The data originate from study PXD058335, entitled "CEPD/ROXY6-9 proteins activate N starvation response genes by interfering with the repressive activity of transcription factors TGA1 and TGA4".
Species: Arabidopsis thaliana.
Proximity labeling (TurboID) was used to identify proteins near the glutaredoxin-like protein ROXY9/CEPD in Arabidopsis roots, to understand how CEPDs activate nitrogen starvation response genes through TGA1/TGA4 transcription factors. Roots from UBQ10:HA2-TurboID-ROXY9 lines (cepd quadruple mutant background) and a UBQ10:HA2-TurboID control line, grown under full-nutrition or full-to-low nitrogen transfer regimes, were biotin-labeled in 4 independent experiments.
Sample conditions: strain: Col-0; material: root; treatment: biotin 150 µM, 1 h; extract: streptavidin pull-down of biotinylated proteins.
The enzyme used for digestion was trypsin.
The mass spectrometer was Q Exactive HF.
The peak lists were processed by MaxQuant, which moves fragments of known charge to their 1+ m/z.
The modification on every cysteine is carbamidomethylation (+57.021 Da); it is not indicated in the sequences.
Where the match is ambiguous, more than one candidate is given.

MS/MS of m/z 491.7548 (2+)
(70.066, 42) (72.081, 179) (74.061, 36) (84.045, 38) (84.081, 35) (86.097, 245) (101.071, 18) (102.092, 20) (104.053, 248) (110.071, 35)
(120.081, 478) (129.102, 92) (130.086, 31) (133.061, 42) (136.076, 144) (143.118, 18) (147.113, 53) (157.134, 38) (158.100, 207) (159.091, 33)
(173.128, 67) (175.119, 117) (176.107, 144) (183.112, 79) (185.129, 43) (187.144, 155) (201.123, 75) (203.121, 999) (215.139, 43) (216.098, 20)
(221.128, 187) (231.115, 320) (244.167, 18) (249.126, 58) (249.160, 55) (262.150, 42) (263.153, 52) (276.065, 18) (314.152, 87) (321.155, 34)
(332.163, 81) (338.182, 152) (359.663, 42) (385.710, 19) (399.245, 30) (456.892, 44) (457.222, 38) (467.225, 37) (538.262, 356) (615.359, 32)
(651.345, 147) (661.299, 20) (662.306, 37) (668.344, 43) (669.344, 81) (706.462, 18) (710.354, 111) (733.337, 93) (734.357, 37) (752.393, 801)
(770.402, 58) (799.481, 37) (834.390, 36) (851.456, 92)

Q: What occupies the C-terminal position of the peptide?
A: Arginine, written R.

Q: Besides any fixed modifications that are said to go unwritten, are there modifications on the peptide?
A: No, nothing to report.

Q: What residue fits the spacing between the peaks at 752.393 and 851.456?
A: The separation is 99.063, consistent with valine (V) at residue mass 99.068.

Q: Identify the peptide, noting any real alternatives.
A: MVTIAEYR [99%]

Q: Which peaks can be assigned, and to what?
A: 203.121 -> a2; 752.393 -> y6; 538.262 -> y4; 231.115 -> b2; 104.053 -> imm. M; 86.097 -> imm. L/I; 72.081 -> imm. V; 187.144 -> internal TI-CO; 338.182 -> y2; 651.345 -> y5; 136.076 -> imm. Y; 175.119 -> y1; 851.456 -> y7; 314.152 -> b3-H2O; 332.163 -> b3; 183.112 -> internal VT-H2O; 201.123 -> internal VT; 173.128 -> internal VT-CO; 185.129 -> internal IA; 215.139 -> internal TI; 157.134 -> internal IA-CO; 84.045 -> imm. E-H2O; 467.225 -> y3; 74.061 -> imm. T; 321.155 -> y2-NH3

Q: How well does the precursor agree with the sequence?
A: The error is -0.3 ppm, given a calculated m/z of 491.7550.

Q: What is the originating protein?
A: Probable phosphoinositide phosphatase SAC9 (SAC9, Q7XZU0), residues 1542 to 1549; it is shared, with other genes numbering 4.